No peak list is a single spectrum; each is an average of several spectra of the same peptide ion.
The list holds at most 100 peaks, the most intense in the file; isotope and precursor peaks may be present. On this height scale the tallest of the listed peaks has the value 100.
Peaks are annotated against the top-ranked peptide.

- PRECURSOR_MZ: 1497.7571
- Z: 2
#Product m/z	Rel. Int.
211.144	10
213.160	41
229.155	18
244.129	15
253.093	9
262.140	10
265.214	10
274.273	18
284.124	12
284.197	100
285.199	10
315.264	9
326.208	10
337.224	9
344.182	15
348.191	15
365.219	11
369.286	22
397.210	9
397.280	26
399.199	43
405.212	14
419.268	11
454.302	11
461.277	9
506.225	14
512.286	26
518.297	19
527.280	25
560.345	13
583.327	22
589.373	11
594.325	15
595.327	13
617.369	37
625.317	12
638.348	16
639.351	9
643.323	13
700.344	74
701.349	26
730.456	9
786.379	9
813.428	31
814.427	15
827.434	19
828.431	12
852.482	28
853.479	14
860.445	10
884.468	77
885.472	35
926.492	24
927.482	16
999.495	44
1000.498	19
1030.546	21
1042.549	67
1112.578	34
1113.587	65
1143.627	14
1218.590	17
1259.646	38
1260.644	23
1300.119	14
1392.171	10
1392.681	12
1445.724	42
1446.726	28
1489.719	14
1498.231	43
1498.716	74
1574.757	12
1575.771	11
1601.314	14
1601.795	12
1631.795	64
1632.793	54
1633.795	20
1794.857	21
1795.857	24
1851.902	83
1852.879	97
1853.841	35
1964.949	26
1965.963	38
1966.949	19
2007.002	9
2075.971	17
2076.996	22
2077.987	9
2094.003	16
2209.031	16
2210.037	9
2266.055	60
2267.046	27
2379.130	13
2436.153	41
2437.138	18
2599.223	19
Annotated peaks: b2+ 213.16; y2-H2O+ 244.13; int HD 253.09; y2+ 262.14; b3+ 284.20; b3+ M+1 285.20; int ALY 348.19; a4+ 369.29; b4+ 397.28; y3+ 399.20; int ALYG 405.21; y4+ 512.29; b5+ 560.35; a6+ 589.37; b6+ 617.37; y5-H2O+ 625.32; y5+ 643.32; y6+ 700.34; y6+ M+1 701.35; b7+ 730.46; y7+ 813.43; y7+ M+1 814.43; y8+ 884.47; y8+ M+1 885.47; y9+ 999.50; y9+ M+1 1000.50; b10+ 1030.55; y10+ 1112.58; y11+ 1259.65; y11+ M+1 1260.64; y12+ 1445.72; y12+ M+1 1446.73; y13+ 1574.76; y13+ M+1 1575.77; y14+ 1631.80; y14+ M+1 1632.79; y14+ M+2 1633.80; y15+ 1794.86; y15+ M+1 1795.86; y17+ 1964.95; y17+ M+1 1965.96; y17+ M+2 1966.95; y18-NH3+ 2075.97; y18-NH3+ M+1 2077.00; y18-NH3+ M+2 2077.99; b19-NH3+ 2094.00
Peptide call: IVALYGLGDQLGYGEWFLDALGMLHDK
Estimated confidence: near certain
PTMs: none | Monoisotopic mass: 2993.4997 Da | Matched intensity: 52% | Organism: Escherichia coli | Residues whose order the peaks leave open: I1-V2, G8-Q10, L11-G12, D26-K27

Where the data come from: The material is from Escherichia coli. Fragmentation mode: HCD.